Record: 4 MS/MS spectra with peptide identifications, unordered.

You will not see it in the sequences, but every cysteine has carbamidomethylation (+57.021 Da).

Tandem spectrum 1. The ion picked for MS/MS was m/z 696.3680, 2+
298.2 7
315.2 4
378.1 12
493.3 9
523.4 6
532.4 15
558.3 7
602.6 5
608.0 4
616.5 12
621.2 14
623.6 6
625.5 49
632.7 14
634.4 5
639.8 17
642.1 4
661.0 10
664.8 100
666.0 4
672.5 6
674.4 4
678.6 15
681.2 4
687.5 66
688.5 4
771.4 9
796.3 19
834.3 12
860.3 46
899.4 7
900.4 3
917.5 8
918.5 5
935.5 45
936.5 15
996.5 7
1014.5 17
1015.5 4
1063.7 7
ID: AAWKTNVKDSSGK - 0.99
Interpreted peaks:
y4	378.1
y5	493.3
y10^2	532.4
b5	558.3
y11-18^2	616.5
y6	621.2
y11^2	625.5
y12^2	661.0
b6	672.5
p-18^2	687.5
b7	771.4
y8	834.3
b8	899.4
b8 M+1	900.4
y9-18	917.5
y9	935.5
y9 M+1	936.5
b9-18	996.5
b9	1014.5
b9 M+1	1015.5
y10	1063.7

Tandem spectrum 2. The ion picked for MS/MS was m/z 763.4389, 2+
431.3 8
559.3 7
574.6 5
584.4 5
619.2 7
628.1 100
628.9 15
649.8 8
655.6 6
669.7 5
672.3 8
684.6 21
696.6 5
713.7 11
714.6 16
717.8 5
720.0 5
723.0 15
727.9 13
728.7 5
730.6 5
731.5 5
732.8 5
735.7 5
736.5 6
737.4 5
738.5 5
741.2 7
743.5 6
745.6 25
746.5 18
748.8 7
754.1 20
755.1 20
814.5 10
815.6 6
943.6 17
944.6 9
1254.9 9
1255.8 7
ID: ASLPTIEAALKQGAR - 0.99
Interpreted peaks:
y4	431.3
y5	559.3
y12^2	628.1
y6-17	655.6
y6	672.3
y13^2	684.6
y14^2	727.9
y7	743.5
y8	814.5
y8 M+1	815.6
y9	943.6
y9 M+1	944.6
y12	1254.9
y12 M+1	1255.8

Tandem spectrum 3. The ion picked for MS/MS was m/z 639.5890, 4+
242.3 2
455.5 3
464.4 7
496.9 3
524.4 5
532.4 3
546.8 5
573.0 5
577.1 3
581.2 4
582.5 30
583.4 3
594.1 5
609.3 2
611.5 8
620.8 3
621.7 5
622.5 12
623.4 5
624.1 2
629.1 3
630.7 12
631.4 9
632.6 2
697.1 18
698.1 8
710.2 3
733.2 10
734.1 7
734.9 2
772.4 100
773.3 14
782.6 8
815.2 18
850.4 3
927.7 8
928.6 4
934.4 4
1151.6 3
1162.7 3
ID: LKDANRFFVADDVHPQTLDVVR - 0.90
Interpreted peaks:
b2	242.3
y8^2	464.4
b8^2	496.9
y10^2	582.5
b12^2	697.1
y13^2	733.2
y20^3	772.4
y14^2	782.6
b14^2	815.2
b16^2 or y8	927.7
b10	1162.7

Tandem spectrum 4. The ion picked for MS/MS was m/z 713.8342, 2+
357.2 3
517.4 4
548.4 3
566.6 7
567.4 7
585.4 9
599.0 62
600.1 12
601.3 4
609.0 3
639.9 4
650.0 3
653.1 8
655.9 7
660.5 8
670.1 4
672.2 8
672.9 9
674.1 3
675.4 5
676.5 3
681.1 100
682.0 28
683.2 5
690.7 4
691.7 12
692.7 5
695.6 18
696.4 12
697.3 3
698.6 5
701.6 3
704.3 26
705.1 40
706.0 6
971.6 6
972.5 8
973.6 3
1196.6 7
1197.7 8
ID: WADSYQKETGNK - 0.90
Interpreted peaks:
y5	548.4
y10^2	585.4
p-18^2	705.1

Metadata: For digestion, trypsin was used. Peptides were fragmented with CID and the spectra were recorded on LTQ Orbitrap Elite. Fragment m/z values are accurate only to about 0.5.